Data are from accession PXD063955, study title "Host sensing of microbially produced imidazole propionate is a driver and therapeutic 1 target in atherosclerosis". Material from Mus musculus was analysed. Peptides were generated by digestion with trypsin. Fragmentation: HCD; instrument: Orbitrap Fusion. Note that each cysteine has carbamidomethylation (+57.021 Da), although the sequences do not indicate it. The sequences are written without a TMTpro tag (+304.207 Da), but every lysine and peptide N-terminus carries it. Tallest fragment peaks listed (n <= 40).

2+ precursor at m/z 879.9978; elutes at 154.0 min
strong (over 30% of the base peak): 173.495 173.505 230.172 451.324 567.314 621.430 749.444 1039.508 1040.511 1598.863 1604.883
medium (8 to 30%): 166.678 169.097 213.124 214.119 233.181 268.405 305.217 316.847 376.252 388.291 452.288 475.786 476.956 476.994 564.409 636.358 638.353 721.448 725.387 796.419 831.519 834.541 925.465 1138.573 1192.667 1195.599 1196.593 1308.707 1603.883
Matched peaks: whole tag = 305.217; y1 = 451.324; b1 = 452.288; y2 = 564.409; b2 = 567.314; y3 = 621.430; b3 = 638.353; b4 = 725.387; b5 = 796.419; y5 = 834.541; b6 = 925.465; b7 = 1039.508; b7 M+1 = 1040.511; b8 = 1138.573; b9 = 1195.599; b9 M+1 = 1196.593
Shortlist: {"FDASAENVGIK": 0.99}
Elemental formula: C66[13C]14H129N15[15N]4O24
Calculated mass: 1757.9809 Da
Error: +0.1 ppm
Share of listed intensity explained: 46%
Species: Mus musculus
Observed mass: 1757.981 Da
Order taken from the database: none